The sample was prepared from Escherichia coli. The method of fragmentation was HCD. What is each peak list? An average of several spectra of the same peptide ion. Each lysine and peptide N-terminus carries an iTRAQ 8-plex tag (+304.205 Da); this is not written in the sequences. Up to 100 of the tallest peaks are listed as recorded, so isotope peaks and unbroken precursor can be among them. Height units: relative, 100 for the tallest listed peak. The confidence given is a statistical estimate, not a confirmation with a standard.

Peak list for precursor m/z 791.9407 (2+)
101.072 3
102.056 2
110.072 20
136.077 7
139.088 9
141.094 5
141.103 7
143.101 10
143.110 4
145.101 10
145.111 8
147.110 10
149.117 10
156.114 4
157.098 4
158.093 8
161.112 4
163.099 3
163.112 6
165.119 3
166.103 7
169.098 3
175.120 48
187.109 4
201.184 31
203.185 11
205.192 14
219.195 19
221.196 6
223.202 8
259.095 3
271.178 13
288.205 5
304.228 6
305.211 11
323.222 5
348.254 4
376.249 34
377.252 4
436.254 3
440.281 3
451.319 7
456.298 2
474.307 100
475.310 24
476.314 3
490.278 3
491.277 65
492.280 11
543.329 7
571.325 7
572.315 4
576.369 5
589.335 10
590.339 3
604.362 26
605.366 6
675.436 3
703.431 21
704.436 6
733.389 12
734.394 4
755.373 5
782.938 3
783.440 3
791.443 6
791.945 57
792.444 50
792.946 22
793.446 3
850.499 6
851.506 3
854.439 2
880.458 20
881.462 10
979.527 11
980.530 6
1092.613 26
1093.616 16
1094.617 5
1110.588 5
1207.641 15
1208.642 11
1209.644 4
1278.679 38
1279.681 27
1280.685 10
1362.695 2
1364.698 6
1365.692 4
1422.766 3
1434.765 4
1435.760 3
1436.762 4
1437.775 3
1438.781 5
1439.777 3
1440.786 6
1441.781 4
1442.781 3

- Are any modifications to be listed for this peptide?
  Yes, it carries deamidation on N8.

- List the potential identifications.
  ADLVFGSN[+0.9840]SVLR (99%)

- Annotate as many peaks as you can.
  474.307 y4+, 491.277 b2+, 791.945 p++, 792.444 p++ isotope, 175.120 y1+, 1278.679 b10-NH3+, 376.249 b1+, 1279.681 b10-NH3+ isotope, 1092.613 y10+, 604.362 b3+, 475.310 y4+ isotope, 792.946 p++ 2nd isotope, 703.431 b4+, 880.458 y8+, 1093.616 y10+ isotope, 1207.641 y11+, 271.178 y2-NH3+, 733.389 y7+, 979.527 y9+, 1208.642 y11+ isotope, 492.280 b2+ isotope, 305.211 whole tag, 1280.685 b10-NH3+ 2nd isotope, 589.335 y5+, 881.462 y8+ isotope, 158.093 y1-NH3+, 571.325 y5-H2O+, 605.366 b3+ isotope, 980.530 y9+ isotope, 850.499 b5+, 704.436 b4+ isotope, 576.369 a3+, 1094.617 y10+ 2nd isotope, 288.205 y2+, 348.254 a1+, 187.109 internal SV, 572.315 y5-NH3+, 734.394 y7+ isotope, 377.252 b1+ isotope, 1209.644 y11+ 2nd isotope, 590.339 y5+ isotope, 675.436 a4+, 782.938 p-H2O++, 169.098 internal SV-H2O, 851.506 b5+ isotope, 476.314 y4+ 2nd isotope, 783.440 p-H2O++ isotope, 793.446 p++ 3rd isotope, 456.298 y4-H2O+

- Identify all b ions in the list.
  b1, b2, b3, b4 and b5.